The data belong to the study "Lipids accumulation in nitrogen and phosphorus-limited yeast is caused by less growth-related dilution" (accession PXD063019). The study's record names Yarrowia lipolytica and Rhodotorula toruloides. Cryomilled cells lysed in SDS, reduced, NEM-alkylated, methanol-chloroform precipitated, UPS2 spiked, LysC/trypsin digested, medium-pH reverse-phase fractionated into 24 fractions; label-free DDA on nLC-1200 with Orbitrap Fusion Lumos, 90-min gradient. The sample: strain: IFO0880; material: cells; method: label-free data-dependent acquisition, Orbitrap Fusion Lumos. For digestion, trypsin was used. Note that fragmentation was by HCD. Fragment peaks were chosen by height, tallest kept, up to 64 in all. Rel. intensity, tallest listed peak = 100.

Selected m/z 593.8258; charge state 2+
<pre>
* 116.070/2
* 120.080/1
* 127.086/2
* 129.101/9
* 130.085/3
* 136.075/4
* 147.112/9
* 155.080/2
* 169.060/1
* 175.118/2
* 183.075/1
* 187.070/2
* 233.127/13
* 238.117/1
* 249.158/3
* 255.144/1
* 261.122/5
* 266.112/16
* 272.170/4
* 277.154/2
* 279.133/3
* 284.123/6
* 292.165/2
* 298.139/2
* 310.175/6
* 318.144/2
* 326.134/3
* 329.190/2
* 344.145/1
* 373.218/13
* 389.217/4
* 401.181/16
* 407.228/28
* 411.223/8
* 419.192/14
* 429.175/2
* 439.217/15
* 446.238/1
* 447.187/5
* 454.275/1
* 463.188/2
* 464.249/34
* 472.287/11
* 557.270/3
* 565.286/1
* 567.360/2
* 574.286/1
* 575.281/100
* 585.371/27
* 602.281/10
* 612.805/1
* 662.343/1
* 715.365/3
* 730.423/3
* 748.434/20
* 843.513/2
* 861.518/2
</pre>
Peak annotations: y(1) at 175.12 | y(2) at 272.17 | y(3) at 373.22 | y(4) at 472.29 | y(5) at 585.37 | y(6) at 748.43 | y(7) at 861.52 | b(3) at 326.13 | b(4) at 439.22 | b(5) at 602.28 | b(6) at 715.37 | y(2)-NH3 at 255.14 | y(4)-H2O at 454.28 | y(5)-H2O at 567.36 | y(6)-H2O at 730.42 | y(7)-H2O at 843.51 | a(3) at 298.14 | a(4) at 411.22 | a(5) at 574.29 | imm. Y at 136.08
Putative peptide: (pyro)-EDVLYLVTPR
Match confidence: likely, 75%
Observed mass: 1185.637 Da